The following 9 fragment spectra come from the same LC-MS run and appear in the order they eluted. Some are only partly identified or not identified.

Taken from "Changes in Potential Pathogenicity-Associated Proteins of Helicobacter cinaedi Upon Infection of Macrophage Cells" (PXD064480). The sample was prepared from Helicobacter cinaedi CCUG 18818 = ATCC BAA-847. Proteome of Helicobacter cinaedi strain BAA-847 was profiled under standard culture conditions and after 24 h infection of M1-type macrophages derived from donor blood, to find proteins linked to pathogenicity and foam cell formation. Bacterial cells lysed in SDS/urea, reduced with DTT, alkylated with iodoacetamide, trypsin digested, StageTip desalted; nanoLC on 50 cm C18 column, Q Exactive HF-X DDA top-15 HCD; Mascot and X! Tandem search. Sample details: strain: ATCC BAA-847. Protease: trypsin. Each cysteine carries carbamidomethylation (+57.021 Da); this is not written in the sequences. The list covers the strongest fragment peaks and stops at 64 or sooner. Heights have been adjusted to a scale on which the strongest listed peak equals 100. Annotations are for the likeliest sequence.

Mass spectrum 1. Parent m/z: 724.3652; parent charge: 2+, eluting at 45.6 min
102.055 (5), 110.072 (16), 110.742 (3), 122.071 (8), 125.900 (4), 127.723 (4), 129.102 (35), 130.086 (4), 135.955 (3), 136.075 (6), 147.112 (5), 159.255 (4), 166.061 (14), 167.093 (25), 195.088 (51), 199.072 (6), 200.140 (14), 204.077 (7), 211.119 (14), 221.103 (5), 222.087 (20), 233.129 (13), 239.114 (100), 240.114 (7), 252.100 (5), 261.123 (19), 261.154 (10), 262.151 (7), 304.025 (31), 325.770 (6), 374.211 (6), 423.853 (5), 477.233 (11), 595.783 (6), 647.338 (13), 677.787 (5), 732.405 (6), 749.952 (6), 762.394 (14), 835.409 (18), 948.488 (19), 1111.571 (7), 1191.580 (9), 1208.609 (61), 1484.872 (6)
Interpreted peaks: {"y1": 147.11, "y2": 261.15, "y4": 477.23, "y6": 647.34, "y8": 835.41, "y9": 948.49, "y10": 1111.57, "y11": 1208.61, "b2": 239.11, "y1-H2O": 129.10, "y1-NH3": 130.09, "y11-NH3": 1191.58, "b2-H2O": 221.10, "a2": 211.12, "int(PY-CO)": 233.13, "int(PY)": 261.12, "imm. E": 102.06, "imm. H": 110.07, "imm. Y": 136.08}
First choice: THPYISTGLSENK as its M+1 isotope (99%)

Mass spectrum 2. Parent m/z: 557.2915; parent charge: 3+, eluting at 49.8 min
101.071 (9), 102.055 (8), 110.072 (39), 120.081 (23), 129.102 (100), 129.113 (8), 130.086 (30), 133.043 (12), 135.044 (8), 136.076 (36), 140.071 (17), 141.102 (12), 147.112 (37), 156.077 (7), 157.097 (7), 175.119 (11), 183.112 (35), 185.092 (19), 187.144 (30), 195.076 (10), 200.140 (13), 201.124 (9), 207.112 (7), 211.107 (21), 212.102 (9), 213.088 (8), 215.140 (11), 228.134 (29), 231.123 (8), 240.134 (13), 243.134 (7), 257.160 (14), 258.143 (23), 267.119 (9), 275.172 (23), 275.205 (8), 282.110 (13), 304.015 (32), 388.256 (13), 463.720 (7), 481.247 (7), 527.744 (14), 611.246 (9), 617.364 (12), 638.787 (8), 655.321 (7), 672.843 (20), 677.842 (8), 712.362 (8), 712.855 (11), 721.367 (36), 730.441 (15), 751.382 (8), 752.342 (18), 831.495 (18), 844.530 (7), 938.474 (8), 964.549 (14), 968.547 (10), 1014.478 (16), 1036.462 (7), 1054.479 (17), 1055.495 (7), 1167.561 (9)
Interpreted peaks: {"y1": 147.11, "y2": 275.17, "y3": 388.26, "y5": 617.36, "y6": 730.44, "y7": 831.50, "y8": 968.55, "y12++": 672.84, "y13++": 721.37, "y13+++": 481.25, "b2": 228.13, "y1-H2O": 129.10, "y1-NH3": 130.09, "y2-H2O": 257.16, "y2-NH3": 258.14, "y13-H2O++": 712.36, "y13-NH3++": 712.86, "b2-NH3": 211.11, "a2": 200.14, "int(PSDSSH)": 611.25, "imm. Q": 101.07, "imm. H": 110.07}
First choice: INPSDSSHTLTQIQK as its M+1 isotope (99%)

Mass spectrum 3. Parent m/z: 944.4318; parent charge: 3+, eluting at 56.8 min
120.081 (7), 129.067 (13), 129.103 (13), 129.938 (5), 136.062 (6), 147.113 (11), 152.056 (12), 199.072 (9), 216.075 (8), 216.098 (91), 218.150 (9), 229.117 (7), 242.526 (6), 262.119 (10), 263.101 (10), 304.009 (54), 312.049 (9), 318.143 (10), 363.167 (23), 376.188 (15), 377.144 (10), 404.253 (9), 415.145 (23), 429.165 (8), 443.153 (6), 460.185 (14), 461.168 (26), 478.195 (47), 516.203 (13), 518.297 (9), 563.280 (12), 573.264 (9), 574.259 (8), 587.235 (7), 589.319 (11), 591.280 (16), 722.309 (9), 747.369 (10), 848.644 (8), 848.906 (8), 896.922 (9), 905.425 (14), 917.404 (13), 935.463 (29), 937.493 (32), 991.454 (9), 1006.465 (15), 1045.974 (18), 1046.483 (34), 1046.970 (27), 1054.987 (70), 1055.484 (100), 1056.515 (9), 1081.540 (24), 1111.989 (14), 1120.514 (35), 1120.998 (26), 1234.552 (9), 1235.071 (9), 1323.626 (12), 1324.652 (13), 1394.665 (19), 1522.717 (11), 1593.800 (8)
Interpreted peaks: {"y1": 147.11, "y3": 404.25, "y4": 518.30, "y5": 589.32, "y8": 937.49, "y10": 1081.54, "y12": 1323.63, "y13": 1394.67, "y14": 1522.72, "y15": 1593.80, "y17++": 905.43, "y19++": 1006.47, "y20++": 1054.99, "y21++": 1120.51, "y23++": 1234.55, "b2": 216.10, "b3": 363.17, "b4": 478.20, "b5": 591.28, "b6": 722.31, "y1-H2O": 129.10, "y17-NH3++": 896.92, "y20-H2O++": 1045.97, "y20-NH3++": 1046.48, "y21-NH3++": 1111.99, "b2-NH3": 199.07, "b4-H2O": 460.19, "b4-NH3": 461.17, "b5-H2O": 573.26, "b5-NH3": 574.26, "a5": 563.28, "int(DI)": 229.12, "int(NF)": 262.12, "int(FD)": 263.10, "int(FDI)": 376.19, "int(NFD)": 377.14, "int(PSDD)": 415.15, "int(PSDDTA)": 587.24, "imm. F": 120.08, "y20++ isotope": 1055.48}
First choice: TNFDIMPSDDTAQANQGSPNHANKEK as its M+1 isotope (99%)

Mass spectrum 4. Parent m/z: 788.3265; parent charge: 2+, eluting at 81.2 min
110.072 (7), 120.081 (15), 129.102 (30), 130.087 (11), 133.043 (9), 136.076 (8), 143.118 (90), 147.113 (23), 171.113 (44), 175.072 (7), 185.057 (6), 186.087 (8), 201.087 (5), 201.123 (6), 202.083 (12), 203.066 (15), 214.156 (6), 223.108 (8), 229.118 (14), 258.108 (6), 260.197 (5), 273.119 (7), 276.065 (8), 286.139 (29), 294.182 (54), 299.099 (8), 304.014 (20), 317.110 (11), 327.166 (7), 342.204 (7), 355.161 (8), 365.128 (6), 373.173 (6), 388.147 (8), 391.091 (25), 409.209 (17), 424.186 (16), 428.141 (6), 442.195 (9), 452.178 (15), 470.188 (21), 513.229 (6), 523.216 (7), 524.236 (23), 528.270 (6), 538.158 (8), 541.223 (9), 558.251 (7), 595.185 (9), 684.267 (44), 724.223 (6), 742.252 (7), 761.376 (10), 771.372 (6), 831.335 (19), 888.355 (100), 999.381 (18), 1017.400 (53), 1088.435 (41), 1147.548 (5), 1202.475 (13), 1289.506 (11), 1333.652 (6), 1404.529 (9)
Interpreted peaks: {"y1": 147.11, "y2": 294.18, "y3": 409.21, "y4": 524.24, "y5": 684.27, "y6": 831.34, "y7": 888.36, "y8": 1017.40, "y9": 1088.44, "y10": 1202.48, "y11": 1289.51, "y12": 1404.53, "b2": 171.11, "b3": 286.14, "b4": 373.17, "b6": 558.25, "y1-H2O": 129.10, "y1-NH3": 130.09, "y8-H2O": 999.38, "b4-H2O": 355.16, "b5-NH3": 470.19, "b6-NH3": 541.22, "a2": 143.12, "int(DS-CO)": 175.07, "int(DS-H2O)": 185.06, "int(NA)": 186.09, "int(AE)": 201.09, "int(LD-CO)": 201.12, "int(SN)": 202.08, "int(DS)": 203.07, "int(LD)": 229.12, "int(AEG)": 258.11, "int(SNA)": 273.12, "int(CD)": 276.07, "int(DSN-H2O)": 299.10, "int(DSN)": 317.11, "int(GFC)": 365.13, "int(DSNA)": 388.15, "int(CDD)": 391.09, "int(FCDD)": 538.16, "imm. F": 120.08, "imm. C(cam)": 133.04}
First choice: GLDSNAEGFCDDFK as its M+1 isotope (99%)

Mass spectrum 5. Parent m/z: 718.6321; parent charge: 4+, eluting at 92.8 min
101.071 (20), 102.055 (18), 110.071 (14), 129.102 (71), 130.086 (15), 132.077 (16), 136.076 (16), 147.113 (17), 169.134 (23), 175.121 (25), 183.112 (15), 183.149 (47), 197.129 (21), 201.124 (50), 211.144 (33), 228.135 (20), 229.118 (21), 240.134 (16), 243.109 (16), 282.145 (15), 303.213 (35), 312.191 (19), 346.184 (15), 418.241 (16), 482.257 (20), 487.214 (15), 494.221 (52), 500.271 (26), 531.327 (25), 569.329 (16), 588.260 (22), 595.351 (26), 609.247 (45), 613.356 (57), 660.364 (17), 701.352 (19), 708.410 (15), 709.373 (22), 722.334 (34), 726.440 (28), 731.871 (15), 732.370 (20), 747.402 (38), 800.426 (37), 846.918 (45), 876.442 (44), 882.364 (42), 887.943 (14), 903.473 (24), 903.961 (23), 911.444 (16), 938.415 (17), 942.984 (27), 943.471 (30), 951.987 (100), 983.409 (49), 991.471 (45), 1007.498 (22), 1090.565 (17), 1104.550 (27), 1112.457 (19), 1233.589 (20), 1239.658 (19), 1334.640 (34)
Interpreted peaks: {"y1": 147.11, "y2": 303.21, "y3": 418.24, "y4": 531.33, "y5": 660.36, "y6": 747.40, "y7": 876.44, "y8": 991.47, "y9": 1104.55, "y10": 1233.59, "y11": 1334.64, "y12++": 731.87, "y14++": 846.92, "y16++": 951.99, "b2": 211.14, "b3": 312.19, "b5": 500.27, "b6": 613.36, "b7": 726.44, "y1-H2O": 129.10, "y1-NH3": 130.09, "y16-H2O++": 942.98, "y16-NH3++": 943.47, "y17-NH3++": 1007.50, "b5-H2O": 482.26, "b6-H2O": 595.35, "a2": 183.15, "int(SL-H2O)": 183.11, "int(SL)": 201.12, "int(LN)": 228.14, "int(ID)": 229.12, "int(NQ)": 243.11, "int(PLTEK)": 569.33, "imm. Q": 101.07, "imm. E": 102.06, "y12++ isotope": 732.37}
First choice: LPTTSLLNQPLTEKTEIDESEIDRK as its M+1 isotope (98%)

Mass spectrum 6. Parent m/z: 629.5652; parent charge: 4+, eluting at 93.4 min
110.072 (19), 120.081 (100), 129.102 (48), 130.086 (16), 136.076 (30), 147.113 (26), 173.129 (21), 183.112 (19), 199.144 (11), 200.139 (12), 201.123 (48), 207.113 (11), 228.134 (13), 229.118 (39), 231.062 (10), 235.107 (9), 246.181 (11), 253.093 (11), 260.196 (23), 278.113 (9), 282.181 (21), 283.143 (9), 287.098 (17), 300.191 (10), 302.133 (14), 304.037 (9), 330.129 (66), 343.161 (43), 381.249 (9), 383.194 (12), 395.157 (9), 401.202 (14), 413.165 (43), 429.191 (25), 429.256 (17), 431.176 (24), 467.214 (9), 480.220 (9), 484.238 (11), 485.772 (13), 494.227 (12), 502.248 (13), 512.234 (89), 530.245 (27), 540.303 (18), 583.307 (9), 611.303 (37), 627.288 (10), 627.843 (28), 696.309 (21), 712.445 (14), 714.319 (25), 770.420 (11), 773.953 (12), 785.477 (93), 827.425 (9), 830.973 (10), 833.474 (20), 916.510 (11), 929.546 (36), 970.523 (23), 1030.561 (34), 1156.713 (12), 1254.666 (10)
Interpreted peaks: {"y1": 147.11, "y2": 260.20, "y8": 833.47, "y9": 970.52, "y9++": 485.77, "y12": 1254.67, "y12++": 627.84, "y16++": 827.43, "b2": 228.13, "b4": 480.22, "b5": 627.29, "b6": 714.32, "y1-H2O": 129.10, "y1-NH3": 130.09, "b6-H2O": 696.31, "a2": 200.14, "int(N[Deamidated]GN)": 287.10, "imm. H": 110.07, "imm. F": 120.08}
First choice: LNHDFSFN[Deamidated]GNIGNIHSSGQTLLK as its M+1 isotope (60%) / LNHDFSFNGN[Deamidated]IGNIHSSGQTLLK as its M+1 isotope (25%)

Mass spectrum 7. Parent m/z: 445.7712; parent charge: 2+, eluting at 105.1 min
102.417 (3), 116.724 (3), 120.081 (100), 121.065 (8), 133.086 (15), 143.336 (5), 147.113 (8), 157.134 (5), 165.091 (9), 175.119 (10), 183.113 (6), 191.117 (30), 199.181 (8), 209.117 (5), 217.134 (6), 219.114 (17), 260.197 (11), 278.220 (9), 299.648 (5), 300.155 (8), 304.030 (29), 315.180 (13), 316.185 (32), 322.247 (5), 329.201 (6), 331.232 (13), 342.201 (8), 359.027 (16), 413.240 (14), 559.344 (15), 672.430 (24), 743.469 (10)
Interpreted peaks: {"y1": 147.11, "y2": 260.20, "y3": 331.23, "y5": 559.34, "y6": 672.43, "y7": 743.47, "b2": 219.11, "a2": 191.12, "int(IN[Deamidated]A)": 300.16, "int(LIN[Deamidated])": 342.20, "int(ALIN[Deamidated])": 413.24, "imm. F": 120.08}
First choice: FALIN[Deamidated]ALK (98%)

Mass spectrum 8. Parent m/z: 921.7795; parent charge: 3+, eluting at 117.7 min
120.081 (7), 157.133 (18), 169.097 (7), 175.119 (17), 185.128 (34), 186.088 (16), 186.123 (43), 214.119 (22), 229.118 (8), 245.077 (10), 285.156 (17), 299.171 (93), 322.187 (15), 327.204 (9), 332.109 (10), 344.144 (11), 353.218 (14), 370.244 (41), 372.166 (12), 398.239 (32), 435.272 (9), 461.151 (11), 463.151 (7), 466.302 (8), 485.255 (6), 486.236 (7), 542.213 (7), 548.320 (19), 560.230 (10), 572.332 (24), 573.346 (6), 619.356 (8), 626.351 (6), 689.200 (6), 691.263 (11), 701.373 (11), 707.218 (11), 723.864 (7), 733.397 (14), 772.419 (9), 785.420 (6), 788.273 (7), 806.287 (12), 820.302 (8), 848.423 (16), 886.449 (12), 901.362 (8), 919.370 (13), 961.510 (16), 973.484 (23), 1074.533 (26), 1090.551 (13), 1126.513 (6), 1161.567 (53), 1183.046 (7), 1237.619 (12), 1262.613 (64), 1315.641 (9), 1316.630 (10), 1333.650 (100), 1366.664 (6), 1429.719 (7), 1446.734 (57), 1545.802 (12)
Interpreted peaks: {"y1": 175.12, "y2": 322.19, "y3": 435.27, "y4": 572.33, "y5": 701.37, "y7": 886.45, "y9": 1074.53, "y10": 1161.57, "y11": 1262.61, "y12": 1333.65, "y13": 1446.73, "y13++": 723.86, "y14": 1545.80, "y20++": 1126.51, "y21++": 1183.05, "b2": 185.13, "b3": 299.17, "b4": 398.24, "b6": 626.35, "y12-H2O": 1315.64, "y12-NH3": 1316.63, "y13-NH3": 1429.72, "a2": 157.13, "a4": 370.24, "int(AN)": 186.09, "int(NV-CO)": 186.12, "int(NV)": 214.12, "int(LD)": 229.12, "int(ED)": 245.08, "int(ANV)": 285.16, "int(NVL)": 327.20, "int(SED)": 332.11, "int(DEV)": 344.14, "int(SEDE)": 461.15, "int(DMSE)": 463.15, "imm. F": 120.08}
First choice: LANVLDMSEDEVIATSTSNAEHLFR as its M+1 isotope (99%)

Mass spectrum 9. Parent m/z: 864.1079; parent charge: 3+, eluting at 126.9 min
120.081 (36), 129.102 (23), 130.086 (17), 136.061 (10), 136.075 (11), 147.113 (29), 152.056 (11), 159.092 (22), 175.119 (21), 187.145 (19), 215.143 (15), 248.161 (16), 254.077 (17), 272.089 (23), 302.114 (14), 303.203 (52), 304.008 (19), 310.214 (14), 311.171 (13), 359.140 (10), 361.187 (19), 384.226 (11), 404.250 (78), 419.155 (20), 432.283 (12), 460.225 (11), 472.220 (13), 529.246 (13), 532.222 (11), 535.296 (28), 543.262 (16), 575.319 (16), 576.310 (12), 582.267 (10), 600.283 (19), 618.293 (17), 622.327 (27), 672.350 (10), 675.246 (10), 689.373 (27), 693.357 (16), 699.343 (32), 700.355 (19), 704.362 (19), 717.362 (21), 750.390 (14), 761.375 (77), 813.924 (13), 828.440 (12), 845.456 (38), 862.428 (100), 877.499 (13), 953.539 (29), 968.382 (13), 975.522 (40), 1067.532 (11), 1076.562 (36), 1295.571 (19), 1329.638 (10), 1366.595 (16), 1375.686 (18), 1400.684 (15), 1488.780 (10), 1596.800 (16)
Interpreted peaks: {"y1": 175.12, "y3": 361.19, "y5": 575.32, "y6": 704.36, "y7": 761.38, "y8": 862.43, "y9": 975.52, "y10": 1076.56, "y13": 1375.69, "y14": 1488.78, "b12": 1329.64, "b13": 1400.68, "y12-NH3++": 622.33, "b3-H2O": 272.09, "b4-H2O": 419.16, "b15-H2O": 1596.80, "imm. F": 120.08}
First choice: DSSFVN[Deamidated]SILHLDALTITGETLGER as its M+1 isotope (90%)